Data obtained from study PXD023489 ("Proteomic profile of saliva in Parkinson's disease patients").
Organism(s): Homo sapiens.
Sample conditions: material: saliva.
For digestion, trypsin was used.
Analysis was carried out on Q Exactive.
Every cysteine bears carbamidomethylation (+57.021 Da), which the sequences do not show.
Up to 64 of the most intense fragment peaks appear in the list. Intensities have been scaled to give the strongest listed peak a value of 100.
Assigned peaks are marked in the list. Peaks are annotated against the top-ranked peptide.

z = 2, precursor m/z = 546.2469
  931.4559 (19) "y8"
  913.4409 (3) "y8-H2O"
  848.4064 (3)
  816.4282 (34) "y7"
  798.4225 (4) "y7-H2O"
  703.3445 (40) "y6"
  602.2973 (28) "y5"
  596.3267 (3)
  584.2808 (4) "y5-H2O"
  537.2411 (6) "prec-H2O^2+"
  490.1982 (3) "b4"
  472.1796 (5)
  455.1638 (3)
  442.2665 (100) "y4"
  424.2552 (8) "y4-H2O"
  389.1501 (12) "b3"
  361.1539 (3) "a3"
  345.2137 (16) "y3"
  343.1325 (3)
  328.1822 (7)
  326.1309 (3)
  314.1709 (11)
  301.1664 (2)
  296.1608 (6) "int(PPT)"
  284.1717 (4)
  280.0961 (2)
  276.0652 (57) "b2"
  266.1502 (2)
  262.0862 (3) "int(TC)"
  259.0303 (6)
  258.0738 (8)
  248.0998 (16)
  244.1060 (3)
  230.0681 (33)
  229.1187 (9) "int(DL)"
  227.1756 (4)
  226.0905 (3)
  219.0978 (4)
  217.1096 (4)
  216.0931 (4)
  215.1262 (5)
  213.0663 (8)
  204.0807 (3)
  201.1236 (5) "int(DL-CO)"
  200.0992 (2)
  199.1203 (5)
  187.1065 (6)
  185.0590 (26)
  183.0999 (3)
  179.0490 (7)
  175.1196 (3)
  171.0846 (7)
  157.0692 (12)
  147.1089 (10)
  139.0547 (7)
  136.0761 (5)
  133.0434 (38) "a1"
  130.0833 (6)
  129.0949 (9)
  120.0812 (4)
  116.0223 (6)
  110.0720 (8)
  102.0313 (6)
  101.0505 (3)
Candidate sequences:
1. CDLTCPPTK, firm
Calculated mass: 1090.4787 Da
Intensity explained: 58%
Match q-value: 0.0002
Source protein: Mucin-5B (MUC5B, Q9HC84)
Position in protein: 5355-5363
Taxon: Homo sapiens
Neutral mass: 1090.479 Da
Peptide ends: one end was not made by the enzyme